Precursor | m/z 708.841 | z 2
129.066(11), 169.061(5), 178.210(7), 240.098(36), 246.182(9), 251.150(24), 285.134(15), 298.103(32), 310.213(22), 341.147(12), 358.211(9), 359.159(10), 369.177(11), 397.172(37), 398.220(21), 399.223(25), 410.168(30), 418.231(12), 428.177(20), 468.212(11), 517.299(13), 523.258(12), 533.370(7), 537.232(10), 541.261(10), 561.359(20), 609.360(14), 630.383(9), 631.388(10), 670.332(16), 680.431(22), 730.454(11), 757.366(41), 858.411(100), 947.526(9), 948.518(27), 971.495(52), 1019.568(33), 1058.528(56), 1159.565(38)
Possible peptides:
#1 [Acetyl]-SQTSITSFFNSR (very strong)
PTMs: acetylation on the N-terminus | Elemental formula: C61H93N17O22 | Monoisotopic mass: 1415.6681 Da | Cleavages seen: 7 of 11 | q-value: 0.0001 | Protein match: DNA replication factor Cdt1 (LOC113501262, A0A7E5WBR5) | Order not shown by the fragments: S1-Q2, F9-R12
Interpreted peaks: 523.258 y(4); 670.332 y(5); 757.366 y(6); 858.411 y(7); 971.495 y(8); 1058.528 y(9); 1159.565 y(10); 359.159 b(3); 240.098 b(2)-H2O; 341.147 b(3)-H2O; 428.177 b(4)-H2O; 541.261 b(5)-H2O

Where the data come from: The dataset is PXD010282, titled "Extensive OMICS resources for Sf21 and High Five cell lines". The study's record names Spodoptera frugiperda and Trichoplusia ni. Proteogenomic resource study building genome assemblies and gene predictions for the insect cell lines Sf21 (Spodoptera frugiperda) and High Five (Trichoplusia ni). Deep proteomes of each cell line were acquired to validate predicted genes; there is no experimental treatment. Conditions of this sample: strain: High Five; material: cells; extract: tryptic peptides, high pH reversed-phase prefractionated; method: MaxQuant Andromeda peak list, HCD FTMS. enzyme=trypsin. The peak lists were processed by MaxQuant, which moves fragments of known charge to their 1+ m/z.